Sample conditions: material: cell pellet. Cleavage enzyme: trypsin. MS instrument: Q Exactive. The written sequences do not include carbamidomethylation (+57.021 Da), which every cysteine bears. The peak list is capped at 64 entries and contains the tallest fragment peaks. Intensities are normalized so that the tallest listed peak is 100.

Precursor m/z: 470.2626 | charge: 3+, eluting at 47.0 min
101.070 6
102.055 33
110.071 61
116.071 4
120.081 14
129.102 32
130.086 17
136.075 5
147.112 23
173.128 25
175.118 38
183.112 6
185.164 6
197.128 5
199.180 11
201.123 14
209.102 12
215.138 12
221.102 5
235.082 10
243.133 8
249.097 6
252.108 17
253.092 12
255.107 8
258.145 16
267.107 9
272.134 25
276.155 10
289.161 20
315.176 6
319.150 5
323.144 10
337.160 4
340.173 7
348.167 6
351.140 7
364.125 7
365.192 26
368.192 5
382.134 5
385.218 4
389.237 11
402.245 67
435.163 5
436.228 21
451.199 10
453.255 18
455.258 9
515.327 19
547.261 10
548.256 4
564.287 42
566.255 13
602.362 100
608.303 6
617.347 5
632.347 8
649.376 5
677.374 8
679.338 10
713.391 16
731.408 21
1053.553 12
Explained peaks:
- E immonium, 102.055
- H immonium, 110.071
- y1-H2O, 129.102
- y1-NH3, 130.086
- y1, 147.112
- a2, 199.180
- y2-H2O, 258.145
- y2, 276.155
- b6²⁺, 340.173
- y3, 389.237
- b5, 608.303
- y5, 617.347
- b6, 679.338
- y9, 1053.553
Candidates, best first:
  IIEHDAIEVLEK - 0.95
Formula: C63H105N15O21 | Cleavages seen: 7 of 11 | Measured neutral mass: 1407.766 Da
Likely interfering peptide: INHAQLESLLNR/3 at m/z 469.93, with y1 175.118, y2 289.161, b3 365.192, y3 402.245, b4 436.228, y4 515.327, b5 564.287, y5 602.362, b6 677.374